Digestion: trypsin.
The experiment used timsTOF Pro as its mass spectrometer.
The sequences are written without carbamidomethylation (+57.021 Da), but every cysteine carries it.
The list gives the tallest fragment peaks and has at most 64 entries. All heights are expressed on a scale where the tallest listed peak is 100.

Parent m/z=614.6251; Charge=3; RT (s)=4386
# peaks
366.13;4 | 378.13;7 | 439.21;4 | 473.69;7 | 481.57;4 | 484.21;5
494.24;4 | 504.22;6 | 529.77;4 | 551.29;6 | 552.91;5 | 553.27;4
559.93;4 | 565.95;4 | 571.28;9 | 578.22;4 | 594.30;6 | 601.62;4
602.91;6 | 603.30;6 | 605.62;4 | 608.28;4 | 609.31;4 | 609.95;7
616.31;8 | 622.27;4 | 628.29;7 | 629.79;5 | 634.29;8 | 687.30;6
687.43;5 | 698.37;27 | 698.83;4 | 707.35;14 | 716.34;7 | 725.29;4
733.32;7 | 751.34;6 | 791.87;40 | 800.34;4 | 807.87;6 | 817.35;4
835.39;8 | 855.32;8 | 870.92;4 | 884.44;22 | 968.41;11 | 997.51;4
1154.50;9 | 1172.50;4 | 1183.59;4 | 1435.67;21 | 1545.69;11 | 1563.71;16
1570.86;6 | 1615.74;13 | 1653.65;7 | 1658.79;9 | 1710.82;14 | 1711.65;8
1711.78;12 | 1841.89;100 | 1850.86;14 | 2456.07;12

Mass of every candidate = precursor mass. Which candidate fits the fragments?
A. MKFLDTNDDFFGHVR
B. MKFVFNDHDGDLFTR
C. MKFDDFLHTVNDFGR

C
Count of matched b and y ions: 4 for A, 3 for B and 8 for C.

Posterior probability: 0.99
Peak labels:
ion	m/z
y4	494.24
y5	608.28
y6	707.35
y9 2+	529.77
y10 2+	603.30
y12	1435.67
y13 2+	791.87
y14	1710.82
y10-H2O 2+	594.30